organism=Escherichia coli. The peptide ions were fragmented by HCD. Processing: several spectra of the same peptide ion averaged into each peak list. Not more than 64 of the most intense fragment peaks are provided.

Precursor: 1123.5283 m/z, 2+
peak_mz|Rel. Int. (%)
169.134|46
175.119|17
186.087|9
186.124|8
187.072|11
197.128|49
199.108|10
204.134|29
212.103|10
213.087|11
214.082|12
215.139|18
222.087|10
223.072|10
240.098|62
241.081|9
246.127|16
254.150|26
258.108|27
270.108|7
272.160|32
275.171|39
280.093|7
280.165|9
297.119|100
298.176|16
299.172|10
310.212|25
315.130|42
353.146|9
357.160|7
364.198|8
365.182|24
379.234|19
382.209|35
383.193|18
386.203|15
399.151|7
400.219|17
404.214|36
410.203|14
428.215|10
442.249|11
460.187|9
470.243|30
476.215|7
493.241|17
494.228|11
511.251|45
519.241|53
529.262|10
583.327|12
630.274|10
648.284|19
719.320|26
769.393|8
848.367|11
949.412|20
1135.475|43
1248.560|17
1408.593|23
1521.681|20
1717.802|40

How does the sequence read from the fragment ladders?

The precursor m/z of 1123.5283 at charge 2+ translates to a neutral mass of 2245.042 Da.

Here is the y series, read from the C-terminus and starting from water plus a proton (19.018):
y2 204.134: +185.116 = a mass that would fit G + K
y3 275.171: +71.037 = A
y4 404.214: +129.043 = E
y5 519.241: +115.027 = a mass that would fit D
y6 648.284: +129.043 = E
y7 719.320: +71.036 = A
y8 848.367: +129.047 = E
y9 949.412: +101.045 = T
y? 1135.475: +186.063 = a mass that would fit W, or A + D, or E + G
y? 1248.560: +113.085 = L/I
y? 1408.593: +160.033 = a mass that would fit C + G
y? 1521.681: +113.088 = L/I
y? 1717.802: +196.121 = a mass that would fit P + V
Step from the final y ion to the whole peptide (MH+): 528.25 = a gap, not read here

b series from the N-terminal end, starting value H+ (1.007):
b2 258.108: +257.101 = a mass that would fit A + W, or E + Q
b3 315.130: +57.022 = G
b4 428.215: +113.085 = L/I
b5 529.262: +101.047 = T

That gives [gap 257.101]GLT[gap 196.121]L[gap 160.033]L[gap 186.063]TEAE[gap 115.027]EA[gap 185.116]; these steps do not settle the rest. Leu and Ile weigh the same, so both are written L.

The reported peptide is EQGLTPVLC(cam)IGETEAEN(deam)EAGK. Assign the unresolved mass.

257.101 Da is EQ, whose residues add up to 257.101.
196.121 Da is PV, whose residues add up to 196.121.
160.033 Da is C(cam), whose residues add up to 160.031.
186.063 Da is GE, whose residues add up to 186.064.
115.027 Da is N(deam), whose residues add up to 115.027.
185.116 Da is GK, whose residues add up to 185.116.
Calculated mass 2245.042 Da; observed 2245.042 Da.

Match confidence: high
What each peak is: internal PV-28 169.134, internal QG 186.087, y2-18 186.124, internal GE 187.072, internal PV 197.128, internal TP 199.108, y2 204.134, internal LT 215.139, b2-18 240.098, b2-17 241.081, internal GLT-18 254.150, b2 258.108, internal GLT 272.160, y3 275.171, internal TPV-18 280.165, b3-18 297.119, internal TPV 298.176, internal QGL 299.172, internal PVL 310.212, b3 315.130, y4-18 386.203, a4 400.219, y4 404.214, b4-18 410.203, b4 428.215, internal C(cam)IGE 460.187, internal PVLC(cam) 470.243, b5-18 511.251, y5 519.241, b5 529.262, internal PVLC(cam)I 583.327, y6-18 630.274, y6 648.284, y7 719.320, y8 848.367, y9 949.412, y11 1135.475, y12 1248.560, y13 1408.593, y14 1521.681, y16 1717.802